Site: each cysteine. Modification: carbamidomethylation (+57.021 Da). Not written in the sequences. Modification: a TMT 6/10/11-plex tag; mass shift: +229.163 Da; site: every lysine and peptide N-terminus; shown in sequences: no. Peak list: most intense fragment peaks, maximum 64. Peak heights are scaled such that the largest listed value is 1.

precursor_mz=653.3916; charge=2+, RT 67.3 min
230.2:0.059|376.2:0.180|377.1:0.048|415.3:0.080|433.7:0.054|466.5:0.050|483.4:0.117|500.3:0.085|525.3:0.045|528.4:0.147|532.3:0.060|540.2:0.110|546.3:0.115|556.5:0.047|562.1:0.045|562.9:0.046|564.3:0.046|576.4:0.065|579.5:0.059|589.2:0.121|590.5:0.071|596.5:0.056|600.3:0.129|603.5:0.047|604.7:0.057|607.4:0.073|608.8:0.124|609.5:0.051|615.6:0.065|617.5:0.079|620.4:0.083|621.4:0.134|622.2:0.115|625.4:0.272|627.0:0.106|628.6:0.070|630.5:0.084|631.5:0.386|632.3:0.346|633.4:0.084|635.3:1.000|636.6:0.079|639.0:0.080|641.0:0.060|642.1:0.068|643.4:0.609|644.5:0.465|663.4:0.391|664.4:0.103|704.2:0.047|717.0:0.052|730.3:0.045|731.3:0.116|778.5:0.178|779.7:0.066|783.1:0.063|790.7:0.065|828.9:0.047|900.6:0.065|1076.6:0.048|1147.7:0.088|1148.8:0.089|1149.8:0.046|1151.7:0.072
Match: GQIN(+0.98)SSIK 98%
PTMs: deamidation on N4
Molecular formula: C51[13C]8H102N12[15N]2O18
Calculated monoisotopic mass: 1304.7706 Da
Precursor mass error: -1.5 ppm
Matched intensity: 29%
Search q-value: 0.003
Precursor neutral mass: 1304.769 Da
Residues whose order the peaks leave open: G1-Q2, S6-I7
Matched peaks: y1 376.2, y3 576.4, y4 663.4, y5 778.5, b2 415.3, b3 528.4, b4 643.4, b5 730.3, b4-H2O 625.4, a3 500.3, y1 M+1 377.1, y4 M+1 664.4, y5 M+1 779.7

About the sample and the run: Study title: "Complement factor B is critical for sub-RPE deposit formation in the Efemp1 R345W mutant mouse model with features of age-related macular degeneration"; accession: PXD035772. The sample was sourced from Mus musculus. The protease used was trypsin. Which instrument and fragmentation? Orbitrap Fusion Lumos and CID. Fragments were measured at unit resolution, so match them within 0.5 m/z.